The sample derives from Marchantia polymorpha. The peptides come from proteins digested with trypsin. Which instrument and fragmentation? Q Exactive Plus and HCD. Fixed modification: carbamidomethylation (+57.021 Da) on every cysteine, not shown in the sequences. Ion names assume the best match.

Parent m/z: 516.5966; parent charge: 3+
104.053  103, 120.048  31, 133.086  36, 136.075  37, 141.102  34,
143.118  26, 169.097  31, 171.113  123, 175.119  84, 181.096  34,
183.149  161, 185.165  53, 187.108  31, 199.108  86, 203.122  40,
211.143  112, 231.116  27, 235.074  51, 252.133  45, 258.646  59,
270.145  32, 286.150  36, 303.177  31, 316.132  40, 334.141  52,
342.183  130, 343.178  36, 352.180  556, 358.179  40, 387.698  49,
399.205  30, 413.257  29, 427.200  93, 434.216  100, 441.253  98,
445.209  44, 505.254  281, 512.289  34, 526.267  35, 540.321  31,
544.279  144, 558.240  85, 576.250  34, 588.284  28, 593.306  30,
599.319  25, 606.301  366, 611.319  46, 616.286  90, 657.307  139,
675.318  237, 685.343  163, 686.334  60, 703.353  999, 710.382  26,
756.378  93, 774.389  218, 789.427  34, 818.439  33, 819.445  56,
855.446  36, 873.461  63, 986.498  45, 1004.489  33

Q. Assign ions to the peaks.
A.
m/z 175.119: y1
m/z 303.177: y2
m/z 434.216: y3
m/z 505.254: y4
m/z 606.301: y5
m/z 703.353: y6
m/z 352.180: y6^2+
m/z 387.698: y7^2+
m/z 873.461: y8
m/z 1004.489: y9
m/z 187.108: b2
m/z 334.141: b3
m/z 544.279: b5
m/z 675.318: b6
m/z 774.389: b7
m/z 286.150: y2-17
m/z 588.284: y5-18
m/z 685.343: y6-18
m/z 686.334: y6-17
m/z 343.178: y6-18^2+
m/z 855.446: y8-18
m/z 986.498: y9-18
m/z 169.097: b2-18
m/z 270.145: b3-64
m/z 316.132: b3-18
m/z 526.267: b5-18
m/z 611.319: b6-64
m/z 657.307: b6-18
m/z 756.378: b7-18
m/z 143.118: int(VA-28)
m/z 171.113: int(VA)
m/z 181.096: int(PT-18)
m/z 183.149: int(PI-28)
m/z 199.108: int(PT)
m/z 203.122: int(MV-28)
m/z 211.143: int(PI)
m/z 231.116: int(MV)
m/z 235.074: int(SM[+15.9949])
m/z 342.183: int(PIM)
m/z 358.179: int(M[+15.9949]PI)
m/z 399.205: int(MVAP)
m/z 441.253: int(PIMV)
m/z 445.209: int(SM[+15.9949]PI)
m/z 512.289: int(PIMVA)
m/z 104.053: immonium M

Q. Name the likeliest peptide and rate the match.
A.
1. VSM[+15.9949]PIMVAPTAMQR, probability 99%

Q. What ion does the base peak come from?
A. The identity of the m/z 703.353 peak is y6: the last 6 residues (PTAMQR), charge 1+.

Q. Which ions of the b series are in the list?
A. b2, b3, b5, b6 and b7.

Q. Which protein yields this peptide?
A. (S)-2-hydroxy-acid oxidase (Mp_1g01210, A0AAF6AK88), residues 74 to 87 (other genes whose proteins hold it: 1).

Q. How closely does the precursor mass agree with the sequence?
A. With a calculated m/z of 516.5963, the error comes to +0.6 ppm.